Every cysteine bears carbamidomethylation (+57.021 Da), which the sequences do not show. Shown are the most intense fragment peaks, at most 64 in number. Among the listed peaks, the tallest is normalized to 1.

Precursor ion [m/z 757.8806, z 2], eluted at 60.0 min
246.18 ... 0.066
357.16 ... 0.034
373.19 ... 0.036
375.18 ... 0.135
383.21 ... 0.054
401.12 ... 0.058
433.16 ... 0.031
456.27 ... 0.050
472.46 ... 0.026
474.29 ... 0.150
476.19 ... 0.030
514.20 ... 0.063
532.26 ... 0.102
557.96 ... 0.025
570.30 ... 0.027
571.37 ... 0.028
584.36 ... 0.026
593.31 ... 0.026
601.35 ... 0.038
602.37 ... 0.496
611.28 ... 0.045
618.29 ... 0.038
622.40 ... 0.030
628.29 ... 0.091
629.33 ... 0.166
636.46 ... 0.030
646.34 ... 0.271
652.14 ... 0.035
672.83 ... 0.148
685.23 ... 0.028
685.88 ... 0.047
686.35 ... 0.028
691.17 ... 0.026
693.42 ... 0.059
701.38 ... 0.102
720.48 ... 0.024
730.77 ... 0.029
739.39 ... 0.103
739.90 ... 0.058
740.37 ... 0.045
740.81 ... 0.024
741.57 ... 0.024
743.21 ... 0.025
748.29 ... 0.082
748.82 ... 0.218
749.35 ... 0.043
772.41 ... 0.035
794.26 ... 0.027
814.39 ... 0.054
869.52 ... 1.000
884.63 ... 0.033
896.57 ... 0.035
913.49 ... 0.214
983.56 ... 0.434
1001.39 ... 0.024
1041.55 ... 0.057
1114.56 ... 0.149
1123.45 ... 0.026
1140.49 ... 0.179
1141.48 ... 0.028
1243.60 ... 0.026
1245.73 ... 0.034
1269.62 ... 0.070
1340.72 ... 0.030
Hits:
  AVTEMNPAVQVEAR (high, 99%)
Molecular formula: C63H107N19O22S; Mass error: -6.1 ppm; Share of listed intensity explained: 80%; From protein: E1 ubiquitin-activating enzyme (AB1Y20_016609, A0AB34IAK8); Taxon: Prymnesium parvum; Residues whose order the peaks leave open: A1-V2
Peaks accounted for:
y2 246.18
y3 375.18
y4 474.29
y5 602.37
y6 701.38
y7 772.41
y8 869.52
y9 983.56
y10 1114.56
y10^2 557.96
y11 1243.60
y11^2 622.40
y12^2 672.83
b4 401.12
b5 532.26
b6 646.34
b8 814.39
b9 913.49
b10 1041.55
b11 1140.49
b12 1269.62
b13 1340.72
y3-H2O 357.16
y4-H2O 456.27
y5-H2O 584.36
b4-H2O 383.21
b5-H2O 514.20
b6-H2O 628.29
b6-NH3 629.33
a4 373.19
a6 618.29
p-H2O^2 748.82
b11 isotope 1141.48

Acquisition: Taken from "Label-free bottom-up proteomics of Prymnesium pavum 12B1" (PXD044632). The sample was sourced from Prymnesium parvum. Experimental condition: strain: 12B1; material: lyophilized cell pellet; extract: tryptic peptides (urea/SDS lysate). Proteolysis was carried out with trypsin. Fragmentation by CID; spectra measured on Orbitrap Fusion. Expect fragment mass errors of up to 0.5 m/z.